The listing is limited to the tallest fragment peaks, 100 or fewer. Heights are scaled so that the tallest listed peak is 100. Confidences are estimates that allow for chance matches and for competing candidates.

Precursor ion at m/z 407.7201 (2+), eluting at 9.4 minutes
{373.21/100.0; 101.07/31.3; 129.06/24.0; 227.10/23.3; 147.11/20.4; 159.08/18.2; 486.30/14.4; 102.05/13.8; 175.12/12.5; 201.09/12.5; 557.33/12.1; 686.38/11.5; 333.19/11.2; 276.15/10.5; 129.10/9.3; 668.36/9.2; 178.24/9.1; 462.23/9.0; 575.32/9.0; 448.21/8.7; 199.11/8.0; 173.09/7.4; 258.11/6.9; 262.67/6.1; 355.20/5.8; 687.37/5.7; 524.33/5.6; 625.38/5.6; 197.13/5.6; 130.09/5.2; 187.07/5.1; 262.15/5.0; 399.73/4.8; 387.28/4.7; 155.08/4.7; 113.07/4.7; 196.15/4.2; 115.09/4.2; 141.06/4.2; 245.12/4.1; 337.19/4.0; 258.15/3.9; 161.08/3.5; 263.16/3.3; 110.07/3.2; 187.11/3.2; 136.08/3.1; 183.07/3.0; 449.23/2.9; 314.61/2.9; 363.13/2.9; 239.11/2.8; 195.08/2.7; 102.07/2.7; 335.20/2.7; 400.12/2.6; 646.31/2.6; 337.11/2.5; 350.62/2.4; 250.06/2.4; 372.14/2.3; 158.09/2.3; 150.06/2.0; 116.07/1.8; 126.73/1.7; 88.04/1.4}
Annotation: 101.07 a2, 102.05 E immonium, 129.06 b2, 129.10 y1-H2O, 130.09 y1-NH3, 147.11 y1, 173.09 int. AE-CO, 199.11 int. PE-CO, 201.09 int. AE, 227.10 int. PE, 258.11 b3, 276.15 y2, 355.20 y3-H2O, 373.21 y3, 486.30 y4, 557.33 y5, 668.36 y6-H2O, 686.38 y6
Peptide: GAEALPEK
Confidence in the match: very high
Elemental formula: C35H59N9O13
Precursor mass error: +3.0 ppm
Explained intensity: 59%
Bond coverage: 6 of 7
Protein: Heat shock protein 22 (HSP22, A0A096ZSN4)
Location: 152-159
Precursor neutral mass: 813.426 Da
Residues the ladder does not order: G1-A2

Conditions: Material from Pyropia haitanensis was analysed. Sample details: material: thalli; treatment: hydrated (control). The peptides result from digestion with trypsin. The mass spectrometer used was Orbitrap Fusion Lumos, with HCD as the fragmentation method.